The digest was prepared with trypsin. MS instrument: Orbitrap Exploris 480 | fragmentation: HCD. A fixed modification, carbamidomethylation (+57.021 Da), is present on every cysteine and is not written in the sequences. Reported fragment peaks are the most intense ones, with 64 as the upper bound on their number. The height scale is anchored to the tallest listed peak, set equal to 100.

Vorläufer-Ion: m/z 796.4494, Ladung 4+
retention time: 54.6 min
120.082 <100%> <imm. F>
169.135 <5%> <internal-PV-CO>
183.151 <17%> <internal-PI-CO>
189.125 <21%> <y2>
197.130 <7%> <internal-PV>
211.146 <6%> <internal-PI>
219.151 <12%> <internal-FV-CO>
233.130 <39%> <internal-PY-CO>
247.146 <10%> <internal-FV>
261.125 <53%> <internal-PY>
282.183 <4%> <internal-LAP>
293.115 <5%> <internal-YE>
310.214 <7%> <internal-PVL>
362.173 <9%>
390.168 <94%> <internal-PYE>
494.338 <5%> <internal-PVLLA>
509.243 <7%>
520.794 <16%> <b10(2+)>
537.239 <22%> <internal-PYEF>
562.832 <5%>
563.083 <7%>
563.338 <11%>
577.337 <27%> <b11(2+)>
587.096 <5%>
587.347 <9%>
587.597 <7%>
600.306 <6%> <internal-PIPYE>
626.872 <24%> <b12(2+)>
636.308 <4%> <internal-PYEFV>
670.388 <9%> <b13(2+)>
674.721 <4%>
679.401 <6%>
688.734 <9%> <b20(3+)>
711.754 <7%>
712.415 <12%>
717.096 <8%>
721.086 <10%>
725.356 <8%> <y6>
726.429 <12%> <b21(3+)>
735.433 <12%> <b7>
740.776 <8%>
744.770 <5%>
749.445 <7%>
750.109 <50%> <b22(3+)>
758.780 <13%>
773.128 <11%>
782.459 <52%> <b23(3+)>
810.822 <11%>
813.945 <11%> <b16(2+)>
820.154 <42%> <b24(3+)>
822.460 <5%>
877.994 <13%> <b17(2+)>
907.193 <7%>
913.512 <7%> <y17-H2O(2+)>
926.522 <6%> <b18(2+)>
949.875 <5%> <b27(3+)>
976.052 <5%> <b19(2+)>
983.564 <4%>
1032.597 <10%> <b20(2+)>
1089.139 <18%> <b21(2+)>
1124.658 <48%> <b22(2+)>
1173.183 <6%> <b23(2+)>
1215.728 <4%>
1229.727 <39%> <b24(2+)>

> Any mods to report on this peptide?
Negative.

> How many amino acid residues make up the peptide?
Number of residues: 30.

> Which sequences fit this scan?
1. RQPAGPKPAHIVSGTEKPVLLAPIPYEFVA | secure, 99%